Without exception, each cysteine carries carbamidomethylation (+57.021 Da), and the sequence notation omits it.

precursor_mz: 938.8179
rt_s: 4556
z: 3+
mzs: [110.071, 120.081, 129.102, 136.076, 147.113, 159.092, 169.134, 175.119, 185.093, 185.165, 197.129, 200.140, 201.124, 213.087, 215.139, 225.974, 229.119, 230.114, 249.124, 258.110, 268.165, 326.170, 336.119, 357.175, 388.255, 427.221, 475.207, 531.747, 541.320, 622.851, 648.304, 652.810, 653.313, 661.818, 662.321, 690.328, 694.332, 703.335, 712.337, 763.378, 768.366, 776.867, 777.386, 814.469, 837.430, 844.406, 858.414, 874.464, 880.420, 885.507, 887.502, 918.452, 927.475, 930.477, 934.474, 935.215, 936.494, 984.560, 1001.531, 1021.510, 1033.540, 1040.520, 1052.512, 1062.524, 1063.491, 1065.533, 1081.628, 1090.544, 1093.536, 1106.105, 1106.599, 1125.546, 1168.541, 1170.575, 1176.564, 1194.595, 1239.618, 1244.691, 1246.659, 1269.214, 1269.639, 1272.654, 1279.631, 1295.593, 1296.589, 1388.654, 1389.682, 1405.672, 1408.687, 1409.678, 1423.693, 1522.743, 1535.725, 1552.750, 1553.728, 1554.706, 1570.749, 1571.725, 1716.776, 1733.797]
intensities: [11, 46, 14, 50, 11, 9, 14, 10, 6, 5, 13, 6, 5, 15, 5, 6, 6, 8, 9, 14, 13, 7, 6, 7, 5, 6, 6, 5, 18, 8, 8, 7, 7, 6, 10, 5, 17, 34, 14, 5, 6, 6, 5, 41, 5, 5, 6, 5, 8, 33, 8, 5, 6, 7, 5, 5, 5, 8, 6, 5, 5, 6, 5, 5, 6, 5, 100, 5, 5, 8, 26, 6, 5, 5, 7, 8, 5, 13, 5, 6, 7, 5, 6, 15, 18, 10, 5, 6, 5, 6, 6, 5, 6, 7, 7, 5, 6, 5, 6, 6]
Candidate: QEVADTADHILETFYPVAPTIDLQK
Confidence: 0.90
Lower-ranked matches: n/a
PTMs: none
Formula: C127H196N30O42
Calculated monoisotopic mass: 2813.4123 Da
Error: +6.9 ppm
Backbone bonds with an ion: 11 of 24
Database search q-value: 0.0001
Neutral mass: 2813.432 Da
Order not shown by the fragments: Q1-E2, A4-E12, P19-D22, L23-Q24
Matched peaks: 110.071 -> H immonium | 120.081 -> F immonium | 129.102 -> y1-H2O | 136.076 -> Y immonium | 147.113 -> y1 | 169.134 -> internal PV-CO | 197.129 -> internal PV | 201.124 -> internal EV-CO | 215.139 -> internal TI | 229.119 -> internal EV | 230.114 -> a2 | 249.124 -> internal TF | 258.110 -> b2 | 268.165 -> internal PVA | 357.175 -> b3 | 388.255 -> y3 | 427.221 -> internal PTID | 475.207 -> b9-H2O 2+ | 531.747 -> b10-H2O 2+ | 541.320 -> y10 2+ | 622.851 -> y11 2+ | 652.810 -> b12-H2O 2+ | 653.313 -> b12-NH3 2+ | 661.818 -> b12 2+ | 703.335 -> b13-H2O 2+ | 712.337 -> b13 2+ | 776.867 -> b14-H2O 2+ | 814.469 -> y7 | 858.414 -> b15-H2O 2+ | 885.507 -> y8 | 984.560 -> y9 | 1040.520 -> b19-H2O 2+ | 1081.628 -> y10 | 1176.564 -> b11-NH3 | 1244.691 -> y11 | 1405.672 -> b13-H2O | 1423.693 -> b13 | 1552.750 -> b14-H2O | 1553.728 -> b14-NH3 | 1570.749 -> b14 | 1716.776 -> b15-NH3 | 1733.797 -> b15

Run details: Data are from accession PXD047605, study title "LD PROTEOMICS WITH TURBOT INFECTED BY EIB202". Organism of origin: Scophthalmus maximus. Recorded for this sample: material: liver lipid droplets; time: 48 hours post-injection; treatment: PBS injection (control). Digested with trypsin. Fragmentation was carried out by HCD, with Q Exactive HF as the instrument.